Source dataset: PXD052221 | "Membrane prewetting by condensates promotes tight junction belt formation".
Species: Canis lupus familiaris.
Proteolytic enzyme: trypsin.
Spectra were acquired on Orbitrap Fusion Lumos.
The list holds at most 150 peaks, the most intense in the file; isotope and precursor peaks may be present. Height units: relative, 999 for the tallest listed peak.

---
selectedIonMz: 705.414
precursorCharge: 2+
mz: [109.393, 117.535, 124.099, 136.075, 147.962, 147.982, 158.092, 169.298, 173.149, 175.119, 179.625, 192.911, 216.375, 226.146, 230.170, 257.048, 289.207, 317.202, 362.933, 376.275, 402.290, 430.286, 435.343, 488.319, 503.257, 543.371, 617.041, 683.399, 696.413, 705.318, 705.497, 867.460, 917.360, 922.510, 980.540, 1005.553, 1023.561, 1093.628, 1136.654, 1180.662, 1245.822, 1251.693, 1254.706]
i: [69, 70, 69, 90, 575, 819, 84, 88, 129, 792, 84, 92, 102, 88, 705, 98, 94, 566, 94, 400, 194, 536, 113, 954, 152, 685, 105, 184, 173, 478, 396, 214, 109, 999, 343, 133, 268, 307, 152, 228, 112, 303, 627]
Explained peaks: y(1) +R (175.119), y(4) +TLV (488.319), y(7) +YTD (867.460), y(8) +I (980.540), y(9) +L (1093.628), b(1) +[TMT6plex]-S (317.202), b(2) +L (430.286), b(3) +I (543.371), b(6) +YTD (922.510), b(7) +T (1023.561), y(1)-NH3 (158.092), b(7)-H2O (1005.553), a(1) (289.207), a(2) (402.290), precursor-H2O^2+ (696.413), imm Y (136.075), cleaved tag (230.170)
Peptide candidates:
1. [TMT6plex]-SLIYTDTLVR | 0.99
Theoretical neutral mass: 1408.8129 Da
Bond coverage: 6 of 9
Observed mass: 1408.813 Da
Order not shown by the fragments: Y4-D6, L8-V9